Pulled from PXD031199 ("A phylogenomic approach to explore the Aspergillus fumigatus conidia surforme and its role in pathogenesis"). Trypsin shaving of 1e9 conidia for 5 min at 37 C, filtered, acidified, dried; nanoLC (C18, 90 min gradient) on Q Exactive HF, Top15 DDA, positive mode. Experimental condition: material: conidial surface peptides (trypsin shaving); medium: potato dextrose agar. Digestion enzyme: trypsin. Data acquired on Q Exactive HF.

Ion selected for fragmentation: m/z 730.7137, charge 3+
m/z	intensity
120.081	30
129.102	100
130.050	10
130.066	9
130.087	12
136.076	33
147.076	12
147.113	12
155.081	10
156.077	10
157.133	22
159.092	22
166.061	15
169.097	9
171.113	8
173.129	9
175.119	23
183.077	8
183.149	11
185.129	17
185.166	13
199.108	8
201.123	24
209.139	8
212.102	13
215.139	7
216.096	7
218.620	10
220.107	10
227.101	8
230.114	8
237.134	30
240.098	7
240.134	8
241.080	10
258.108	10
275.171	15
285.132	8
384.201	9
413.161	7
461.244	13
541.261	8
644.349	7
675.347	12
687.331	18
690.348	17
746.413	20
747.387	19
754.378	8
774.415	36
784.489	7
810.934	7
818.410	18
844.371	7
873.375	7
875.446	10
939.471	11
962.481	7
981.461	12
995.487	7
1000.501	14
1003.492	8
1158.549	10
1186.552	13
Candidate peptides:
  LAQEQLLREQYQTQTQGR [almost certain]
Calculated monoisotopic mass: 2189.1189 Da
Error: +0.2 ppm
Intensity explained: 21%
Cleavages seen: 9 of 17
What each peak is: 136.076 [immonium Y]; 175.119 [y1+]; 157.133 [a2+]; 818.410 [y7+]; 185.129 [b2+]; 690.348 [y6+]; 461.244 [y4+]; 981.461 [y8+]; 939.471 [y15++]; 754.378 [y12++]; 1003.492 [y16++]; 810.934 [y13++]